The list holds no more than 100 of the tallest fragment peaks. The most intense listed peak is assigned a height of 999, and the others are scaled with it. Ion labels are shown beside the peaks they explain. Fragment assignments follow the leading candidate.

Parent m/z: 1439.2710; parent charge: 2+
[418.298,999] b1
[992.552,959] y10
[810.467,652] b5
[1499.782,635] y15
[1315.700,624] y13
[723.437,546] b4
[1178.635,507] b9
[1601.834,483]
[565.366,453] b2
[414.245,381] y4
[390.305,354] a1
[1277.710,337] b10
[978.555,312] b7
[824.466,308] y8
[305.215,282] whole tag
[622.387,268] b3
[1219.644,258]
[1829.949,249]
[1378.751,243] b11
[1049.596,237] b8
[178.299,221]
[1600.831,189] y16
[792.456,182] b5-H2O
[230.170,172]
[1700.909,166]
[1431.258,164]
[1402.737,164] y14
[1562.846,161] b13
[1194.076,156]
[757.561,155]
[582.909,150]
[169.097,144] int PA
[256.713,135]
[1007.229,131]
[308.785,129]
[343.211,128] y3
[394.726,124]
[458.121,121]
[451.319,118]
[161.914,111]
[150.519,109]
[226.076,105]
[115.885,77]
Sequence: [TMTpro]-LFGTSPAAEVTPSPPEPAPALEAPAR [confident]
Mods: a TMTpro tag on the N-terminus; Precursor error: +1.0 ppm; Share of listed intensity explained: 73%; Backbone bonds with an ion: 16 of 25; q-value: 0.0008; Source protein: Rab-like protein 6 (Rabl6, Q5U3K5); Organism: Mus musculus; Observed mass: 2876.527 Da; Residues the ladder does not order: P6-A7, P14-E16, P17-A18, P19-E22, P24-R26

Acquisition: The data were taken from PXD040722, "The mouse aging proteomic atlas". The sample was prepared from Mus musculus. Recorded for this sample: strain: C57BL/6J; genotype: wild type; mixed in run: ages 6, 15, 24 and 30 months. Protease for the digest: trypsin. Spectrometer: Orbitrap Fusion Lumos.